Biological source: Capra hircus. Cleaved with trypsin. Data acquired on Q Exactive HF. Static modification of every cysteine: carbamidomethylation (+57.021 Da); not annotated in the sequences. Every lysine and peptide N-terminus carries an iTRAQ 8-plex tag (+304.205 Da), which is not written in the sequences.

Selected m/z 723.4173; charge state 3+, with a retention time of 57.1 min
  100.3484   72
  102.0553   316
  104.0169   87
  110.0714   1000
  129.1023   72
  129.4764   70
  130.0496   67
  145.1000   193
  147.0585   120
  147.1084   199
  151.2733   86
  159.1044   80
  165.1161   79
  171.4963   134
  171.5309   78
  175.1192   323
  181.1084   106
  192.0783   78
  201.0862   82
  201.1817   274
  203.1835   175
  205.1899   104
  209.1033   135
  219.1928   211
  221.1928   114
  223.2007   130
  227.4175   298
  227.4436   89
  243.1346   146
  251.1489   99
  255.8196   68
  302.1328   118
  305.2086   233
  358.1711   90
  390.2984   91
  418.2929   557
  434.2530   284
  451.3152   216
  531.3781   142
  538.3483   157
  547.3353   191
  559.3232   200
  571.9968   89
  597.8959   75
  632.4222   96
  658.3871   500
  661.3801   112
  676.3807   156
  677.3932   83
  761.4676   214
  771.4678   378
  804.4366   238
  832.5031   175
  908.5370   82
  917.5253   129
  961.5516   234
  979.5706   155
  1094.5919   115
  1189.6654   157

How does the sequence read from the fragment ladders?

The neutral mass is 2167.230 Da for the 3+ precursor at m/z 723.4173.

y ladder as read from the C-terminus, with water plus a proton (19.018) as the base:
y1 175.1192: +156.1014 = R
y? 559.3232: +384.2040 = a gap, left open
y? 658.3871: +99.0639 = V
y? 771.4678: +113.0807 = L/I
y? 908.5370: +137.0692 = H
y? 979.5706: +71.0336 = A
y? 1094.5919: +115.0213 = D
The whole peptide (MH+) lies 1073.65 above the last y ion, matching a gap, left open

Reading the b ions from the N-terminus, with a proton (1.007) as the start:
b1 418.2929: +417.2856 = L/I with the terminal +304.21
b2 531.3781: +113.0852 = L/I
b3 632.4222: +101.0441 = T
b4 761.4676: +129.0454 = E
b5 832.5031: +71.0355 = A
b6 961.5516: +129.0485 = E
b8 1189.6654: +228.1138 = a gap that may be D + L/I, or E + V (this step gives no order)

Between the cleavages of b 961.5516 and y 1094.5919, by the precursor mass: 113.10 = L/I

Partial sequence: LLTEAELDAHLV<384.2040>R. Leu and Ile weigh the same, so both are written L.

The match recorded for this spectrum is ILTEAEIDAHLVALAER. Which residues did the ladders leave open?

384.2040 Da is ALAE, whose residues add up to 384.201.
Whole peptide: calculated 2167.216 Da, measured 2167.230.

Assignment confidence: probable
Fragment ions:
mz,ion
175.1192,y1 +R
559.3232,y5
658.3871,y6 +V
771.4678,y7 +L
908.5370,y8 +H
979.5706,y9 +A
1094.5919,y10 +D
418.2929,b1 +I
531.3781,b2 +L
632.4222,b3 +T
761.4676,b4 +E
832.5031,b5 +A
961.5516,b6 +E
1189.6654,b8 +ID
358.1711,y3-NH3
390.2984,a1
181.1084,internal-AH-CO
201.0862,internal-EA
209.1033,internal-AH
243.1346,internal-EI
251.1489,internal-HL
302.1328,internal-TEA
102.0553,immonium E
110.0714,immonium H